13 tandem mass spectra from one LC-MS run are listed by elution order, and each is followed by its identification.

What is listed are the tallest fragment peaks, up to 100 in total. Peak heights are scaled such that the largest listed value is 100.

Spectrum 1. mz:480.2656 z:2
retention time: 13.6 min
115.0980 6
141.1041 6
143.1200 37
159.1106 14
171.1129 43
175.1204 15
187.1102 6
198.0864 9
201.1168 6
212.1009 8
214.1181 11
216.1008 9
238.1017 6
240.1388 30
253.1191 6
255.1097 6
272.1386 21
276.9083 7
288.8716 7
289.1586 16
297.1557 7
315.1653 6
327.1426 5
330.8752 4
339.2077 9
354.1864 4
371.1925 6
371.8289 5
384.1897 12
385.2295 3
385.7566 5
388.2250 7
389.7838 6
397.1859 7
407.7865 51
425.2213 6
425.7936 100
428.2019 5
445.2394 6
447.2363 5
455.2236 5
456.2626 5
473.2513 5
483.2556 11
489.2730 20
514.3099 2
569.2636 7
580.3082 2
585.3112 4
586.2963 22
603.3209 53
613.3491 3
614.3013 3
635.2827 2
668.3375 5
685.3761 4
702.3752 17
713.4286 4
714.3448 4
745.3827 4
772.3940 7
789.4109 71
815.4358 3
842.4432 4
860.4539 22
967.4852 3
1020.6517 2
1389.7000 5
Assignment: VASVNTVNR (very strong, 99%)
Peak annotations: a2 = 143.1200, b2 = 171.1129, y1 = 175.1204, internal VN = 214.1181, b3-H2O = 240.1388, y2-NH3 = 272.1386, y2 = 289.1586, internal VNT-H2O = 297.1557, internal VNT = 315.1653, b4-H2O = 339.2077, y3 = 388.2250, y4 = 489.2730, y5-H2O = 585.3112, y5-NH3 = 586.2963, y5 = 603.3209, y6-NH3 = 685.3761, y6 = 702.3752, y7-NH3 = 772.3940, y7 = 789.4109, y8-H2O = 842.4432, y8 = 860.4539

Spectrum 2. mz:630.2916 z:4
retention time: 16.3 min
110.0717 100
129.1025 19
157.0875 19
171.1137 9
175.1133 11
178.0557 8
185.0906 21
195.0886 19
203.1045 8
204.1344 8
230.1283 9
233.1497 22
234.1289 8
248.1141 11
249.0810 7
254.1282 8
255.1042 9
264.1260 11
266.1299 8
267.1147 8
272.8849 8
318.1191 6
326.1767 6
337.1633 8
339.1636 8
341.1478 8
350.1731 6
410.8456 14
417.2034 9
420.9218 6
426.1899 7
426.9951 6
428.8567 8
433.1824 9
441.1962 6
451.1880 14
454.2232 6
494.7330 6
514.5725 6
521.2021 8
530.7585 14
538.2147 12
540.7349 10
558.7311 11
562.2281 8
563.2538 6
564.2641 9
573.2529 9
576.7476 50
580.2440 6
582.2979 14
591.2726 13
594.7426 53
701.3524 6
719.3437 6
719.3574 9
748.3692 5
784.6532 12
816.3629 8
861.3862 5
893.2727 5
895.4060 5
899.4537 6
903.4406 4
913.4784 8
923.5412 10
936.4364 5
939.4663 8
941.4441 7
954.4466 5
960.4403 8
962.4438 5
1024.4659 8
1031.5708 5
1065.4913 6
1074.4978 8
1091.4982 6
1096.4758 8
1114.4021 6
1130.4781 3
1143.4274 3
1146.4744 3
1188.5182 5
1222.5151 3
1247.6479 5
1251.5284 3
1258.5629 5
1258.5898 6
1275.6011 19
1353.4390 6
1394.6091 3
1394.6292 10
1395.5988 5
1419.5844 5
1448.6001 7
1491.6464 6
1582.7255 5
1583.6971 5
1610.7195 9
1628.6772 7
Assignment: HGATSHKNEEPSHESPSSSPTTTL (strong, 90%)
Peak annotations: immonium H = 110.0717, b2 = 195.0886, y2 = 233.1497, b3-H2O = 248.1141, b3 = 266.1299, b8^2 = 417.2034, b14^3 = 514.5725, b6-H2O = 573.2529, b6 = 591.2726, b7-H2O = 701.3524, b7 = 719.3574, b8-NH3 = 816.3629, b9 = 962.4438, y19-NH3^2 = 1024.4659, b10 = 1091.4982, b11 = 1188.5182, b12-NH3 = 1258.5629, b13-H2O = 1394.6292, b13-NH3 = 1395.5988, b15-H2O = 1610.7195, b15 = 1628.6772

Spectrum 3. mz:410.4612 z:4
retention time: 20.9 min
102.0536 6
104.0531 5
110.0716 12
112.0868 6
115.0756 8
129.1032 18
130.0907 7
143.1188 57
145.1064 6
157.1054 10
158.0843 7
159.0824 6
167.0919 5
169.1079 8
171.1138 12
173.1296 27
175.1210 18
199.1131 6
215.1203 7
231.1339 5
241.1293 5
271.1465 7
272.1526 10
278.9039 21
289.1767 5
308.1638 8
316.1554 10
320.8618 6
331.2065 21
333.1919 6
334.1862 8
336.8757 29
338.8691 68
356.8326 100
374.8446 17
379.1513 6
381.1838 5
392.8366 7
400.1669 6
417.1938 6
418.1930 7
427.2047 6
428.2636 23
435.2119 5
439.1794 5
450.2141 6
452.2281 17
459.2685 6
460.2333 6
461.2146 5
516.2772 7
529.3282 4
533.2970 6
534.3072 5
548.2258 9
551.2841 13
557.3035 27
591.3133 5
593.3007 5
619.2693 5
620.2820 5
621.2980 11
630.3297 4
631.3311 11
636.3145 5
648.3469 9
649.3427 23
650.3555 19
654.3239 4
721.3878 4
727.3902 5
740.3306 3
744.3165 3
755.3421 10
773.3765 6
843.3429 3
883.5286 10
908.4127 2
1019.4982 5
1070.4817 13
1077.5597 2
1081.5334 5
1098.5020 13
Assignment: MREMAHRGELPGVR (strong, 90%)
Peak annotations: immonium M = 104.0531, immonium H = 110.0716, immonium R-NH3 = 112.0868, y1 = 175.1210, y3 = 331.2065, b3-NH3 = 400.1669, b3 = 417.1938, y4 = 428.2636, b4 = 548.2258, b5 = 619.2693, b9 = 1098.5020

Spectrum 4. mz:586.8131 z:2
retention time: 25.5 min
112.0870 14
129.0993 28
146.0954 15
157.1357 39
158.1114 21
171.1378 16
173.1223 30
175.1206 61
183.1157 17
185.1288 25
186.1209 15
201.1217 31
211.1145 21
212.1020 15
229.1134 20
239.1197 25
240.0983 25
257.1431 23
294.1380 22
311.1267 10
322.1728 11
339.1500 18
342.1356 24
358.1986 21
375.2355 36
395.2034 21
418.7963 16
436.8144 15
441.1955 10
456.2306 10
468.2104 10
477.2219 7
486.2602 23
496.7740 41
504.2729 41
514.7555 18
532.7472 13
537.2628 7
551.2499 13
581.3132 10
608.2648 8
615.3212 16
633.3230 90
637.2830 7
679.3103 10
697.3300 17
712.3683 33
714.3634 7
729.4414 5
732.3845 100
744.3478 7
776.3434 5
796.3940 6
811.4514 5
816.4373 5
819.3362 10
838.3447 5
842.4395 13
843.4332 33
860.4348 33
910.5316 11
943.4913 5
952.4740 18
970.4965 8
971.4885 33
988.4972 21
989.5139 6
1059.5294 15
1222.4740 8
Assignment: LAQQVEETVR (very strong, 99%)
Peak annotations: immonium R-NH3 = 112.0870, a2 = 157.1357, y1 = 175.1206, b2 = 185.1288, internal TV = 201.1217, y3 = 375.2355, y4-H2O = 486.2602, y4 = 504.2729, y5-H2O = 615.3212, y5 = 633.3230, y6-H2O = 714.3634, y6 = 732.3845, y7-H2O = 842.4395, y7-NH3 = 843.4332, y7 = 860.4348, y8-H2O = 970.4965, y8-NH3 = 971.4885, y8 = 988.4972, y9 = 1059.5294

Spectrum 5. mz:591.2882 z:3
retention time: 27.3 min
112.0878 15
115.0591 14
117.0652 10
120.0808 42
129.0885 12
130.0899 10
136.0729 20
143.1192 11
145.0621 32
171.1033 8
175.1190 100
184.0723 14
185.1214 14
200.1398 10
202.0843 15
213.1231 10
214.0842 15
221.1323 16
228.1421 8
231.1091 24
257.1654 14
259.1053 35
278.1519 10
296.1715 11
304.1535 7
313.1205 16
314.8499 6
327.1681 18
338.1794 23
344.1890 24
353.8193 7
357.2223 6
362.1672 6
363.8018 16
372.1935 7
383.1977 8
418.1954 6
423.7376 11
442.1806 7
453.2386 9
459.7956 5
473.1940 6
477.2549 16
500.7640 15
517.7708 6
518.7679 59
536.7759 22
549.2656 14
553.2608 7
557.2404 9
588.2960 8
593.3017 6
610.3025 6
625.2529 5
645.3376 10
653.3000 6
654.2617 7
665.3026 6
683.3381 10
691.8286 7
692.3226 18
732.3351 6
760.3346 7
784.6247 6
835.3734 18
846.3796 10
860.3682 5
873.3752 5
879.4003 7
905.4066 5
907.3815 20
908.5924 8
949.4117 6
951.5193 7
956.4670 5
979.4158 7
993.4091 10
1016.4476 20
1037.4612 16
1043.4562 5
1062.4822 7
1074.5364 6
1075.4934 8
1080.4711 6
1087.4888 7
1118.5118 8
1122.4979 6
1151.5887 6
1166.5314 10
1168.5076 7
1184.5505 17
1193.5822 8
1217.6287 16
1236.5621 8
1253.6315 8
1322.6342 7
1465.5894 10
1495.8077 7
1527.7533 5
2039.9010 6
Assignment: SGGGLFTTGNDRDYRR (strong, 90%)
Peak annotations: immonium R-NH3 = 112.0878, a2 = 117.0652, immonium F = 120.0808, b2 = 145.0621, y1 = 175.1190, b3-H2O = 184.0723, b3 = 202.0843, a4 = 231.1091, b4 = 259.1053, b5 = 372.1935, y3-NH3 = 477.2549, y11-H2O^2 = 691.8286, y11-NH3^2 = 692.3226, y10-NH3 = 1236.5621, y10 = 1253.6315

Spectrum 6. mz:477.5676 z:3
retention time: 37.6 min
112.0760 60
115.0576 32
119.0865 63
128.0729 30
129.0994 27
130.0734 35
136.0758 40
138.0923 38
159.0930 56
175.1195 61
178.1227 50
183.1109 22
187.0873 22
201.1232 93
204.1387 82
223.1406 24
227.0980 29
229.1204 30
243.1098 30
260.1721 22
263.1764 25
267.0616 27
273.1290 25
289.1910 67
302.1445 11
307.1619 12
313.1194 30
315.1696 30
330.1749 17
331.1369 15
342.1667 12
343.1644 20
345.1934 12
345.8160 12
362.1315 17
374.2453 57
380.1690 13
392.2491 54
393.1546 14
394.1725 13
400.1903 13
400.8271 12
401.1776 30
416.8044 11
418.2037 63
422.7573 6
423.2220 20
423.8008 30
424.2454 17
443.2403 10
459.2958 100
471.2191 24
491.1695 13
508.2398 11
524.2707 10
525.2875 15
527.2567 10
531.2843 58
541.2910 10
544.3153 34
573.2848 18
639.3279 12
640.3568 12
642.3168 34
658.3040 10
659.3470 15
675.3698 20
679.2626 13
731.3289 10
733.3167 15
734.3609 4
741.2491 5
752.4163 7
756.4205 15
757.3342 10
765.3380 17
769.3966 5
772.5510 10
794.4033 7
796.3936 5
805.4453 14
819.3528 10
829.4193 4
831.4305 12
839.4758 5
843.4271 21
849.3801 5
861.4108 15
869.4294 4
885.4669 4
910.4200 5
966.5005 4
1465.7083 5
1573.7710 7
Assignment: DLNQVSDQIQDR (very strong, 99%)
Peak annotations: y1 = 175.1195, a2 = 201.1232, b2 = 229.1204, a3 = 315.1696, y5^2 = 330.1749, b3 = 343.1644, y3-H2O = 400.1903, y3-NH3 = 401.1776, y3 = 418.2037, b4 = 471.2191, y4 = 531.2843, y5-NH3 = 642.3168, y5 = 659.3470, y6-NH3 = 757.3342, y7 = 861.4108

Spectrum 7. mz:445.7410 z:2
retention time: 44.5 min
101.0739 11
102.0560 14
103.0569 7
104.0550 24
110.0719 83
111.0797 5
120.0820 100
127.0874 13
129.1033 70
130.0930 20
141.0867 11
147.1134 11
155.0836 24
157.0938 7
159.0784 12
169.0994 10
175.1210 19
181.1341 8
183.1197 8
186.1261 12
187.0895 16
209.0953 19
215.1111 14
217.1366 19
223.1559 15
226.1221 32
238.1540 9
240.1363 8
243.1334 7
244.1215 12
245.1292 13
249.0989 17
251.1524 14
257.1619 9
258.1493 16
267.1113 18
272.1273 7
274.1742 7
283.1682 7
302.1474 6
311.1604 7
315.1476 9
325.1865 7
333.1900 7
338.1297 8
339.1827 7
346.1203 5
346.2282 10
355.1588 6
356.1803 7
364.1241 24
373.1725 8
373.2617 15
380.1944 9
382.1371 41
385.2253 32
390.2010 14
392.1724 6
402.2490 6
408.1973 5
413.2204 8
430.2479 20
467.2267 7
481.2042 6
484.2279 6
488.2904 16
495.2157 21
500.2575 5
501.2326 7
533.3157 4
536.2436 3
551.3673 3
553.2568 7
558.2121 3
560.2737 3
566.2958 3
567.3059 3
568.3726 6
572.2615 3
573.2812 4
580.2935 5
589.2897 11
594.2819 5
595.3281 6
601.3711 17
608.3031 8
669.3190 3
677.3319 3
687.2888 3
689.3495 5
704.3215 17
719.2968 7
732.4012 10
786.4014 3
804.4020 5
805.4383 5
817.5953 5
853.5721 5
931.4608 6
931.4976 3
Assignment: GTMLDVVR (strong, 90%)
Peak annotations: immonium M = 104.0550, b2 = 159.0784, y1 = 175.1210, y2-NH3 = 257.1619, y3 = 373.2617, y4 = 488.2904, y5 = 601.3711, y6 = 732.4012

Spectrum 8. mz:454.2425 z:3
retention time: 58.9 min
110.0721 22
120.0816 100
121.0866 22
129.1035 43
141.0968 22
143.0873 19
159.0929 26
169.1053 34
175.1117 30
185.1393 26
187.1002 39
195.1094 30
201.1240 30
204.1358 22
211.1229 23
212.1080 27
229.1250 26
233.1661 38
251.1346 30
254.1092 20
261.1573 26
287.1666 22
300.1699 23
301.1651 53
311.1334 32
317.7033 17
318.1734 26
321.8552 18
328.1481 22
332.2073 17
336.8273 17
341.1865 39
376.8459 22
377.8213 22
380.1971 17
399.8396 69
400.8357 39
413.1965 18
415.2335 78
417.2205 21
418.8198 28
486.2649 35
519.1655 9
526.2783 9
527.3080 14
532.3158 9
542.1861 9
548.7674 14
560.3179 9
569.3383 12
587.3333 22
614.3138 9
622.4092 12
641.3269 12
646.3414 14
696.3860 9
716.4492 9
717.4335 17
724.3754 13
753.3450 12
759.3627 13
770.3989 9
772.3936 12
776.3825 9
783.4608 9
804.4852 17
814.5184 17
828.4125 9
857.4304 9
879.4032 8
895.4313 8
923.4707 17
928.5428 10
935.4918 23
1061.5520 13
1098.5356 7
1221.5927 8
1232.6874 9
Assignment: FLADLDTVAPNGK (very strong, 99%)
Peak annotations: immonium F = 120.0816, immonium F iso1 = 121.0866, y1-H2O = 129.1035, y2 = 204.1358, a2 = 233.1661, b2 = 261.1573, y3 = 318.1734, y4 = 415.2335, y5 = 486.2649, a5 = 532.3158, b5 = 560.3179, b7 = 776.3825, b8-H2O = 857.4304

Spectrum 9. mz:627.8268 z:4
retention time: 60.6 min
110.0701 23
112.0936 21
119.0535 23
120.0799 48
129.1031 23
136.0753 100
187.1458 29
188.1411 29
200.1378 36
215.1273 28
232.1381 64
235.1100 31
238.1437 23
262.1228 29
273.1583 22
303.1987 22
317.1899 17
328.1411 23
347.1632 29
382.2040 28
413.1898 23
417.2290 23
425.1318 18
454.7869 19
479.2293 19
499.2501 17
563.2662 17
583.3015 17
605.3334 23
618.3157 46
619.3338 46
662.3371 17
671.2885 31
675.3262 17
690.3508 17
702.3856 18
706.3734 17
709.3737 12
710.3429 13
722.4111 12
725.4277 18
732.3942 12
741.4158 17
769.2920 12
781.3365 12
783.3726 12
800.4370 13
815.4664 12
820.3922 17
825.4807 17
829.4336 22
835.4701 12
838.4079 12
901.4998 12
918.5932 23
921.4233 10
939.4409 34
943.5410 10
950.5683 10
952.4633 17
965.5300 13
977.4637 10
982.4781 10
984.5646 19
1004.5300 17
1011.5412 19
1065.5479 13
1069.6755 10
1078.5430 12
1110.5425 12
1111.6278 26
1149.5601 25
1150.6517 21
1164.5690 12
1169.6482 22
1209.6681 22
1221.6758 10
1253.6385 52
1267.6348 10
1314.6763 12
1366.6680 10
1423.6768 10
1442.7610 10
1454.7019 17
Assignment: NFGLDAKRPVTDGVVTGYGTIDGR (strong, 90%)
Peak annotations: immonium F = 120.0799, immonium Y = 136.0753, y2 = 232.1381, b2 = 262.1228, y3 = 347.1632, y6 = 618.3157, y8-H2O = 820.3922, y8 = 838.4079, y9-H2O = 921.4233, y9 = 939.4409, b12 = 1314.6763

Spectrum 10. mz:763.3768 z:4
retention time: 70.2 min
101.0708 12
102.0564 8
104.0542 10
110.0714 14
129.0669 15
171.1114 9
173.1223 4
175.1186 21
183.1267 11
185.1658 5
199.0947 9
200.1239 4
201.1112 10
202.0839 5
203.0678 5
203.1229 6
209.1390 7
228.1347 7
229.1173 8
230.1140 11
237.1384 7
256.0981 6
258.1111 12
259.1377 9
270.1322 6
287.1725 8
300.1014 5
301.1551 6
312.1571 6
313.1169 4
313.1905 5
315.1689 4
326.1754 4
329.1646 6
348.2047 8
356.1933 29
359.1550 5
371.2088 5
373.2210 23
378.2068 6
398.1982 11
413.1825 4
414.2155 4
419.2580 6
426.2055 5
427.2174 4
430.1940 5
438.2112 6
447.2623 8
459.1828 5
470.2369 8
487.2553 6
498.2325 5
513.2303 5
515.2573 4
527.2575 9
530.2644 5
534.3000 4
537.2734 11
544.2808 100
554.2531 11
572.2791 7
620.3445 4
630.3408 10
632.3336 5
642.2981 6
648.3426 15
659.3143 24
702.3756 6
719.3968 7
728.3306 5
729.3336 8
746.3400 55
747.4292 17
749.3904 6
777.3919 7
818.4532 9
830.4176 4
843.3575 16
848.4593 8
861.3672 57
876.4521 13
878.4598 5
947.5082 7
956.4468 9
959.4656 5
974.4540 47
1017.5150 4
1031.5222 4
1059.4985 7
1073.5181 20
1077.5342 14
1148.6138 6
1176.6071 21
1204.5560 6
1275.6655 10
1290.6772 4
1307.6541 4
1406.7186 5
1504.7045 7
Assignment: GAESGGIVTQEAPIHVSNVMVIDSDGNPTR (strong, 90%)
Peak annotations: a2 = 101.0708, immonium E = 102.0564, immonium M = 104.0542, immonium H = 110.0714, b2 = 129.0669, internal GI = 171.1114, y1 = 175.1186, internal SN = 202.0839, internal DS = 203.0678, internal GGI = 228.1347, internal ID = 229.1173, a3 = 230.1140, b3 = 258.1111, y2-NH3 = 259.1377, internal PIH = 348.2047, y3-NH3 = 356.1933, internal TQE = 359.1550, y3 = 373.2210, internal TQEA = 430.1940, internal HVSN = 438.2112, b6 = 459.1828, y4-NH3 = 470.2369, y4 = 487.2553, y5-NH3 = 527.2575, internal PIHVS = 534.3000, y10^2 = 537.2734, y5 = 544.2808, b7-H2O = 554.2531, internal PIHVSN = 648.3426, y6 = 659.3143, y7-H2O = 728.3306, y7 = 746.3400, y8-H2O = 843.3575, y8 = 861.3672, y9-H2O = 956.4468, y9 = 974.4540, y10 = 1073.5181, y11 = 1204.5560, y14 = 1504.7045

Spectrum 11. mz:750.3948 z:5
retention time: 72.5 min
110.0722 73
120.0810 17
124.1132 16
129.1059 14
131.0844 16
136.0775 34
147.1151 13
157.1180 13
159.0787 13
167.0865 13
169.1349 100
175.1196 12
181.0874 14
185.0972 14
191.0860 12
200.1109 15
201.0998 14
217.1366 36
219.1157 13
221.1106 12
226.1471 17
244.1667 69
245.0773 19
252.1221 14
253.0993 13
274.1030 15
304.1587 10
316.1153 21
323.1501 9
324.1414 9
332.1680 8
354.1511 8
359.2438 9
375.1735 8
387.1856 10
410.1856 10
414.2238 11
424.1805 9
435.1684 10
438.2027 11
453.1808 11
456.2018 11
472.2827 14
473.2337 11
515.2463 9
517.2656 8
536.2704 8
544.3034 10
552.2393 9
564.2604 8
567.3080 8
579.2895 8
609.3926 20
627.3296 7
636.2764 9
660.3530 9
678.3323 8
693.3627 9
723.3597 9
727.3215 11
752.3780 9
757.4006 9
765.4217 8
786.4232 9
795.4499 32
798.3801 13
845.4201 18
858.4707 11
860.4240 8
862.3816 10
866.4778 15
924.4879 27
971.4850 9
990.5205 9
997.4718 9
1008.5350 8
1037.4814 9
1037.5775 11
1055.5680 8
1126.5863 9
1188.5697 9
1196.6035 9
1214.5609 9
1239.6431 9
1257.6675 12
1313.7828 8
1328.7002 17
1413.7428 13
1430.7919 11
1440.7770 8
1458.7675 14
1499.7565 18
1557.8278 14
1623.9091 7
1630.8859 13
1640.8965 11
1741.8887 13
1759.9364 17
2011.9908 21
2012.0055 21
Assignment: RQEEYRPLALTTVTTHDLPPTAGYLEGEHIALR (strong, 90%)
Peak annotations: immonium H = 110.0722, immonium Y = 136.0775, y1 = 175.1196, internal EGE = 316.1153, y3 = 359.2438, y5 = 609.3926, y7 = 795.4499, y8 = 924.4879, y9 = 1037.5775, b9-NH3 = 1126.5863, b10-NH3 = 1239.6431, y11 = 1257.6675, y12 = 1328.7002, b12-H2O = 1440.7770, b12 = 1458.7675, b13 = 1557.8278, b14-H2O = 1640.8965, b15-H2O = 1741.8887, b15 = 1759.9364, b17 = 2012.0055

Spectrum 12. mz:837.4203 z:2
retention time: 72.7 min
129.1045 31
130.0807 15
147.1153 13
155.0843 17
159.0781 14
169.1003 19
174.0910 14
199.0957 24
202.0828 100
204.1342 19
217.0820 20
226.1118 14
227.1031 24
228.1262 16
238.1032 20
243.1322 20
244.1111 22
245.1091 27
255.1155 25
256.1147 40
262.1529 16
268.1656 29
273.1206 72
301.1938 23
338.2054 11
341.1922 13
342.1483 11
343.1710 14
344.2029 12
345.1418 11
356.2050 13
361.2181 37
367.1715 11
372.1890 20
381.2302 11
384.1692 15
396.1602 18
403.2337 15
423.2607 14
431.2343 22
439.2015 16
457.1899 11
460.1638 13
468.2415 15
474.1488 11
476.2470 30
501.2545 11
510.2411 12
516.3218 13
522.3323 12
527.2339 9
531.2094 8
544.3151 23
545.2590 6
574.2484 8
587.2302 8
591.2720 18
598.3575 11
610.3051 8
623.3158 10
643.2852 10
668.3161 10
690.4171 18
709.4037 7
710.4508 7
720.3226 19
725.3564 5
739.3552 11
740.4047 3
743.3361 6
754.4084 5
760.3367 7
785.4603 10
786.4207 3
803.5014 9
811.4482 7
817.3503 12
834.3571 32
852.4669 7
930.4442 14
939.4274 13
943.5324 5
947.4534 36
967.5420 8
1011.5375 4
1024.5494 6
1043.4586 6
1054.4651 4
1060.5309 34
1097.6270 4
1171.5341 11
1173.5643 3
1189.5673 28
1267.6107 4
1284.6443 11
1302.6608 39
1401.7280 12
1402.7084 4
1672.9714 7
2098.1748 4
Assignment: NSAVLELLNEDDVSR (very strong, 99%)
Peak annotations: b2 = 202.0828, y2 = 262.1529, b3 = 273.1206, y3 = 361.2181, b4 = 372.1890, b5-NH3 = 468.2415, internal NEDD = 474.1488, y4 = 476.2470, y5-NH3 = 574.2484, y5 = 591.2720, y6 = 720.3226, y7 = 834.3571, y8 = 947.4534, y9 = 1060.5309, y10 = 1189.5673, y11-H2O = 1284.6443, y11 = 1302.6608, y12 = 1401.7280

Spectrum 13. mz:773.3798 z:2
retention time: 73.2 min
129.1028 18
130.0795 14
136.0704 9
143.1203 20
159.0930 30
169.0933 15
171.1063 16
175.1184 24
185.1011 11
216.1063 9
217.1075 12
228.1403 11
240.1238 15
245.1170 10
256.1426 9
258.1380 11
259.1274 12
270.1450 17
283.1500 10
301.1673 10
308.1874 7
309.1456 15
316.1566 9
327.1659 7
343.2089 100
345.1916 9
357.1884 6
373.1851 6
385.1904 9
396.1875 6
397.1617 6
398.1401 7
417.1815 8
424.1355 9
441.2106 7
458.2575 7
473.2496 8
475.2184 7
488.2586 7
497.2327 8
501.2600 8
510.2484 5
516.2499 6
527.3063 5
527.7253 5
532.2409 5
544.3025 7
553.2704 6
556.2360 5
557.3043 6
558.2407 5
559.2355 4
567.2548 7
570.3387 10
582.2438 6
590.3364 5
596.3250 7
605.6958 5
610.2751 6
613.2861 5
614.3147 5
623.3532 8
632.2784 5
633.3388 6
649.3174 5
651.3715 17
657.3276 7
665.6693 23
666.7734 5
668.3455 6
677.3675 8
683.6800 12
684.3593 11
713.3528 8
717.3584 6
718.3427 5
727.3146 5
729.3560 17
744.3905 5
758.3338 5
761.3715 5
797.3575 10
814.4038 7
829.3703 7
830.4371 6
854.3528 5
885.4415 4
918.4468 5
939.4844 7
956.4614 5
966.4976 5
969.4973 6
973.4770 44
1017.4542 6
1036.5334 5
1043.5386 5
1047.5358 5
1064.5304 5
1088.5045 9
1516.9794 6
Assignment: GISSLDPFGDVDPAR (very strong, 99%)
Peak annotations: a2 = 143.1203, y1 = 175.1184, b4-H2O = 327.1659, y3 = 343.2089, y4-NH3 = 441.2106, b5 = 458.2575, y5 = 557.3043, y7 = 729.3560, y9-NH3 = 956.4614, y9 = 973.4770, b11 = 1088.5045

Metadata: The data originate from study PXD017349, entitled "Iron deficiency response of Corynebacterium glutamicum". Species sampled: Corynebacterium glutamicum ATCC 13032. The sample: strain: ATCC 13032; genotype: wild type; material: cells; medium: glucose minimal medium; time: late exponential phase; treatment: regular iron; dose: 36 µM iron. Protein cleavage by trypsin. Measured on TripleTOF 6600.